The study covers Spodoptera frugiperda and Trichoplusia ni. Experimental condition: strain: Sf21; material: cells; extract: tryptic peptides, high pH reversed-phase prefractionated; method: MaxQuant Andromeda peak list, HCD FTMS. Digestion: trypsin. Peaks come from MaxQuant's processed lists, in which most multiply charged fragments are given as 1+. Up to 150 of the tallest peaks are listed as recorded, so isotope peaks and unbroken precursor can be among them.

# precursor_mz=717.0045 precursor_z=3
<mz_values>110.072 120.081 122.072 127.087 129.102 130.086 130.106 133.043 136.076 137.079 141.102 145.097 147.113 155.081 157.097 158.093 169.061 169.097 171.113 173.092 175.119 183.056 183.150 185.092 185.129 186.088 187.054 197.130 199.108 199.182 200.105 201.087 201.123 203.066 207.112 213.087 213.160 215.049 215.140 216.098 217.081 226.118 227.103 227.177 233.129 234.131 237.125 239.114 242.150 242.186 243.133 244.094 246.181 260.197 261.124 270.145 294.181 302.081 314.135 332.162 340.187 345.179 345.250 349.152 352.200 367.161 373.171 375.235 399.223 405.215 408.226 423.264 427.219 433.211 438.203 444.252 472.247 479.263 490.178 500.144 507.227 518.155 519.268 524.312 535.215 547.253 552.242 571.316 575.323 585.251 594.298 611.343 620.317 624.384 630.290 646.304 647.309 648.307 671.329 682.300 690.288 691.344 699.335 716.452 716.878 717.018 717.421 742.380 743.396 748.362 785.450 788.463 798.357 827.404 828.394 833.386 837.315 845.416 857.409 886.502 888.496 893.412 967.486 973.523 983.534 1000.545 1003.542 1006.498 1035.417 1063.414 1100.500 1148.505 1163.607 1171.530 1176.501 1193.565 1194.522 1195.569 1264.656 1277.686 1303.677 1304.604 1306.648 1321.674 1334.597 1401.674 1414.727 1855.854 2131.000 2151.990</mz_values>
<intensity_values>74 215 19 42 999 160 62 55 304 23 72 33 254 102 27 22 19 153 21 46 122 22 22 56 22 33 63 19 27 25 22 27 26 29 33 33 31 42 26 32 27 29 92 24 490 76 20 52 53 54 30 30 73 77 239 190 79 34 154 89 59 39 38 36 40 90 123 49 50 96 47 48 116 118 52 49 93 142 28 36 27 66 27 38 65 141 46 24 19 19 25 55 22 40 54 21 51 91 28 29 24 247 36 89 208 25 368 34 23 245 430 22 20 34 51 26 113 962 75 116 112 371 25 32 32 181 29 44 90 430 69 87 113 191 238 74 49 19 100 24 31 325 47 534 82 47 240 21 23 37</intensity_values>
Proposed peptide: C(+39.99)ASDTYRPELKPGPDANFK 75%; else anything else 25%
Neutral mass: 2147.992 Da
Annotation: 147.113 y1+; 294.181 y2+; 408.226 y3+; 479.263 y4+; 691.344 y6+; 748.362 y7+; 845.416 y8+; 215.049 b2+; 302.081 b3+; 518.155 b5+; 837.315 b7+; 1063.414 b9+; 1176.501 b10+; 1304.604 b11+; 129.102 y1-H2O+; 130.086 y1-NH3+; 827.404 y8-H2O+; 828.394 y8-NH3+; 500.144 b5-H2O+; 187.054 a2+; 1035.417 a9+; 1148.505 a10+; 340.187 int PEL; 367.161 int PGPD; 552.242 int PGPDAN; 120.081 immonium F; 136.076 immonium Y; 130.106 y1-H2O+ isotope; 137.079 immonium Y isotope